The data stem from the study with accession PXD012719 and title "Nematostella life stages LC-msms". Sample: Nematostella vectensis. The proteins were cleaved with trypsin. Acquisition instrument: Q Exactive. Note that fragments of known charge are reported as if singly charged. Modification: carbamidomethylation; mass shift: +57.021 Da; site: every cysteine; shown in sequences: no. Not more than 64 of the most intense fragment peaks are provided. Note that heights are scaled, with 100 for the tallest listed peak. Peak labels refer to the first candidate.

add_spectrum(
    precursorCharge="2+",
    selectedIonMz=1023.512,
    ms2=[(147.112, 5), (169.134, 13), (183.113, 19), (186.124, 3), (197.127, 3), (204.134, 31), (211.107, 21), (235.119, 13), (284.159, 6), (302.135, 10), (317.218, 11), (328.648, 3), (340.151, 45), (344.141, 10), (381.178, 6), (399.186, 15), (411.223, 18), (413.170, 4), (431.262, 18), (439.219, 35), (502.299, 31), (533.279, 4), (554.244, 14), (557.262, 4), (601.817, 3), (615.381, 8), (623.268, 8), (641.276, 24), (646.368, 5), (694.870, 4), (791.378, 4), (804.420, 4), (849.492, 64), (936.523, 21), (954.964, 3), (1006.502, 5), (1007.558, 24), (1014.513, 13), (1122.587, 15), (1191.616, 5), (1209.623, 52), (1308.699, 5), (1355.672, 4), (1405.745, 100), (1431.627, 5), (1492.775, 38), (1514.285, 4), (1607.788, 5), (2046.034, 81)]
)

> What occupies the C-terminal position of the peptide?
It is lysine (K).

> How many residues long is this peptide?
20 amino acid residues.

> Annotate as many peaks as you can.
147.112 [y1 +K] | 204.134 [y2 +G] | 317.218 [y3 +I] | 431.262 [y4 +N] | 502.299 [y5 +A] | 615.381 [y6 +I] | 849.492 [y8 +PH] | 936.523 [y9 +S] | 1007.558 [y10 +A] | 1122.587 [y11 +D] | 1209.623 [y12 +S] | 1308.699 [y13 +V] | 1405.745 [y14 +P] | 1492.775 [y15 +S] | 1607.788 [y16 +D] | 211.107 [b2 +(-17.03)-QV] | 340.151 [b3 +E] | 439.219 [b4 +V] | 554.244 [b5 +D] | 641.276 [b6 +S] | 1431.627 [b14] | 186.124 [y2-H2O] | 1191.616 [y12-H2O] | 623.268 [b6-H2O] | 183.113 [a2] | 411.223 [a4] | 1014.513 [prec-H2O^2+] | 169.134 [PV-CO internal] | 197.127 [PV internal] | 235.119 [PH internal] | 284.159 [SPV internal] | 302.135 [VDS internal] | 399.186 [VDSP internal] | 533.279 [PHIAN internal] | 646.368 [PHIANI internal]

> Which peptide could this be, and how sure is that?
1. (-17.03)-QVEVDSPVSDASPHIANIGK | 99%